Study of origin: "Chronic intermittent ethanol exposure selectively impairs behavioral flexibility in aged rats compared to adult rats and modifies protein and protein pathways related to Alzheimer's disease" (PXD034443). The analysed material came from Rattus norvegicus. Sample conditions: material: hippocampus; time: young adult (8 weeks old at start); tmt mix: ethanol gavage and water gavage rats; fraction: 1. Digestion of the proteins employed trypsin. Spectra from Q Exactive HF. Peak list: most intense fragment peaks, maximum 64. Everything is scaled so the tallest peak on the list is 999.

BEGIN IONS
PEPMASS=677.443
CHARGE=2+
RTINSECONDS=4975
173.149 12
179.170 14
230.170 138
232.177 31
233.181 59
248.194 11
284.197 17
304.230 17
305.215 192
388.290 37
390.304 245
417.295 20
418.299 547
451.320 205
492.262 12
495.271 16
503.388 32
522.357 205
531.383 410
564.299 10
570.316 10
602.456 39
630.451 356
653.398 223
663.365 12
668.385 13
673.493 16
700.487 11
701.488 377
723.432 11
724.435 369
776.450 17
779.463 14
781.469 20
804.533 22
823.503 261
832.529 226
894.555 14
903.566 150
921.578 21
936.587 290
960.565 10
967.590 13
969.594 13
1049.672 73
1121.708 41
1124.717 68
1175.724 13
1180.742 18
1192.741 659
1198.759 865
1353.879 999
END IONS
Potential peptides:
* [TMTpro]-IIVAMAK[TMTpro] (almost certain, 99%)
Formula: C50[13C]14H114N10[15N]4O14S; Bonds covered: 6 of 6; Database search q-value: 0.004; Protein: Enoyl-CoA hydratase, mitochondrial (Echs1, P14604); Position in protein: 235-241; Taxon: Rattus norvegicus; Residues the ladder does not order: none
Identified fragments:
* 1353.879 = precursor
* 418.299 = b1
* 531.383 = b2
* 701.488 = b4
* 724.435 = y4
* 630.451 = b3
* 936.587 = y6
* 823.503 = y5
* 390.304 = a1
* 832.529 = b5
* 653.398 = y3
* 522.357 = y2
* 451.320 = y1
* 305.215 = tag ion
* 903.566 = b6
* 602.456 = a3
* 503.388 = a2
* 804.533 = a5
* 284.197 = IVA internal
* 673.493 = a4